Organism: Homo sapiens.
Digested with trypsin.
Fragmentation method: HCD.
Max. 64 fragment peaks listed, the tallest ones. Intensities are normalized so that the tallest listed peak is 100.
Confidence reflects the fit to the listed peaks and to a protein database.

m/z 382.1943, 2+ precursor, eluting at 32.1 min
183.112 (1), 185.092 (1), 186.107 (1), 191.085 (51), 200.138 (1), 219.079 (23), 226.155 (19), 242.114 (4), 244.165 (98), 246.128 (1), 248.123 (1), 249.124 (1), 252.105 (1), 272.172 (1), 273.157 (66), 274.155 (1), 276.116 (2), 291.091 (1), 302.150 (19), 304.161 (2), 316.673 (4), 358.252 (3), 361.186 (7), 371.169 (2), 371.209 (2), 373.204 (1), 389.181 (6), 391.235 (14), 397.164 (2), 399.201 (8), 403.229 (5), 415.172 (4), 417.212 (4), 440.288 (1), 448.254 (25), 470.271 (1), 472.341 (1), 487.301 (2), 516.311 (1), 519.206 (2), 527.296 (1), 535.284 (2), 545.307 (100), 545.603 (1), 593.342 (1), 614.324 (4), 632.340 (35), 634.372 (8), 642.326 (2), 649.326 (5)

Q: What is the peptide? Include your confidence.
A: MSPGFPK
P(correct): 99%
Lower-ranked matches: -

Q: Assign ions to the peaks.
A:
- int. SP, 185.092
- a2, 191.085
- b2, 219.079
- y2-H2O, 226.155
- int. SPG, 242.114
- y2, 244.165
- y5²⁺, 273.157
- int. PGF, 302.150
- y6²⁺, 316.673
- int. SPGF, 389.181
- y3, 391.235
- int. PGFP, 399.201
- y4, 448.254
- y5, 545.307
- y6-H2O, 614.324
- y6, 632.340

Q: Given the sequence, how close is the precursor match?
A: The calculated m/z is 382.1940, so the error is +0.8 ppm.

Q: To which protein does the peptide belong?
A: Matrix metalloproteinase-19 (MMP19, Q99542), residues 365 to 371.